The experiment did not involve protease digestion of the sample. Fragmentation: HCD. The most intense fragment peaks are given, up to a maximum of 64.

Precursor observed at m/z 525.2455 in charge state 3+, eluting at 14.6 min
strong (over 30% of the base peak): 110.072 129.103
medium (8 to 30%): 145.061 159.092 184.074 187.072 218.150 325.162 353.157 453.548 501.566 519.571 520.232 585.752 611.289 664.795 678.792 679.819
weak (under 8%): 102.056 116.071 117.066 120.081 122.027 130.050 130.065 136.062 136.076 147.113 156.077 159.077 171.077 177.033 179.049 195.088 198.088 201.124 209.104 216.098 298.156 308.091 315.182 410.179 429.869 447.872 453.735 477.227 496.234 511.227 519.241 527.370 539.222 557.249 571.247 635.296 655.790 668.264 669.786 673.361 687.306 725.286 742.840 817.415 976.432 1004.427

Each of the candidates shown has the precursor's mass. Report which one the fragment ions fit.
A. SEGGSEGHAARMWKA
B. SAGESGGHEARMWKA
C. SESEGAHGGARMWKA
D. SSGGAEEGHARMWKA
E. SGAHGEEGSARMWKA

Answer: E
Match counts for b and y ions: 5 for A, 8 for B, 5 for C, 5 for D and 15 for E.

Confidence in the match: 0.99
Ions assigned:
218.150,y2
453.735,y8^2
611.289,y11^2
679.819,y12^2
453.548,y12^3
477.227,y13^3
496.234,y14^3
145.061,b2
216.098,b3
353.157,b4
410.179,b5
539.222,b6
668.264,b7
725.286,b8
520.232,b11^2
585.752,b12^2
678.792,b13^2
742.840,b14^2
201.124,y2-17
198.088,b3-18
511.227,b11-18^2
669.786,b13-18^2
117.066,a2
325.162,a4
519.241,p-18^3
519.571,p-17^3
159.077,internal SA
187.072,internal GE
195.088,internal HG
209.104,internal AH
315.182,internal WK
102.056,immonium E
110.072,immonium H
159.092,immonium W